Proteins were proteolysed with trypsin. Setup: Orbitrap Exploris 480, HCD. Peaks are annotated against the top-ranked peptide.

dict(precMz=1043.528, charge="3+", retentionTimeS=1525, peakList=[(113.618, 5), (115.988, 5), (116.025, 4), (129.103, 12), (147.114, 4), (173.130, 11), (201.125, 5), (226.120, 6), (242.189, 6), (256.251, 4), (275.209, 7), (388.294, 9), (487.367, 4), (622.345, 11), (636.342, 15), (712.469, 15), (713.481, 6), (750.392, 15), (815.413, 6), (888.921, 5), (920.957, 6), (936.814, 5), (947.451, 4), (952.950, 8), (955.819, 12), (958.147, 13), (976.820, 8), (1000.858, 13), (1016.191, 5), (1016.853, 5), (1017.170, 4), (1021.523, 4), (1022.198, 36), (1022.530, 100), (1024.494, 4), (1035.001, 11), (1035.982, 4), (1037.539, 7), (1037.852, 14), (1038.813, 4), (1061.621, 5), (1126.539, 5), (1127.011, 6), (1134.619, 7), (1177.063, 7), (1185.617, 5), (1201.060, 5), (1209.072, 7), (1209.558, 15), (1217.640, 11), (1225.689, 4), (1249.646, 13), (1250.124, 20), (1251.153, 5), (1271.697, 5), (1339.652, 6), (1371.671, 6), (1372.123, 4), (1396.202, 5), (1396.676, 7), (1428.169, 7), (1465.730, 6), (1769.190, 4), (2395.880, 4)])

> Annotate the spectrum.
y1	147.114
y2	275.209
y3	388.294
y4	487.367
y6	712.469
y9	1061.621
y13²⁺	815.413
y20²⁺	1249.646
b2	201.125
b9	1021.523
b10	1134.619
b11	1271.697
b11²⁺	636.342
b13²⁺	750.392
b16²⁺	952.950
b20²⁺	1209.072
y1-H2O	129.103
y15-NH3²⁺	920.957
y20-CH4SO²⁺	1217.640
b19-H2O²⁺	1126.539
b19-NH3²⁺	1127.011
a2	173.130
prec-CH4SO³⁺	1022.198
prec-H2O³⁺	1037.539
prec-NH3³⁺	1037.852
prec-CH4SO³⁺+i	1022.530

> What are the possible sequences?
SLGPFEPHRLHLDEM[Oxidation]EYTTM[Oxidation]PQVLKK (almost certain)